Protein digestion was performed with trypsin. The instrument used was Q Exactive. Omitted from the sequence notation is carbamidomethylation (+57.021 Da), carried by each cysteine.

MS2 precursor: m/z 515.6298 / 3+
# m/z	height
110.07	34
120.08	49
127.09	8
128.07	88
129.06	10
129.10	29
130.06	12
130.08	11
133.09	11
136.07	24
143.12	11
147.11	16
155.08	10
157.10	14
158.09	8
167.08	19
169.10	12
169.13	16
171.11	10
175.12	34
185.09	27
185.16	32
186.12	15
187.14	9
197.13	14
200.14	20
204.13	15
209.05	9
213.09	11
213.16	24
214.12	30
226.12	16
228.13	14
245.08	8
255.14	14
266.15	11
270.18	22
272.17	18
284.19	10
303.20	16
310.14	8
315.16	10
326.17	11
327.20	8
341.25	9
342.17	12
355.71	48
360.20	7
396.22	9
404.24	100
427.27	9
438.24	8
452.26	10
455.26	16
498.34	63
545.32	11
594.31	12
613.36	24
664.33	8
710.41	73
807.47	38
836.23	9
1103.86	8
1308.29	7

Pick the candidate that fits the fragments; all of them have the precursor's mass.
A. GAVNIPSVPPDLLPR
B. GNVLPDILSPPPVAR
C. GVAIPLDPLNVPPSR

A
b and y ion matches: 12 for A, 1 for B and 3 for C.

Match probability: 99%
Assignments:
y1: 175.12
y2: 272.17
y4: 498.34
y5: 613.36
y6: 710.41
y6^2+: 355.71
y7: 807.47
y7^2+: 404.24
b2: 129.06
b3: 228.13
b4: 342.17
b5: 455.26
y1-NH3: 158.09
y2-NH3: 255.14
b5-NH3: 438.24
a3: 200.14
a5: 427.27
int PPD: 310.14
int PDL: 326.17
int VNI: 327.20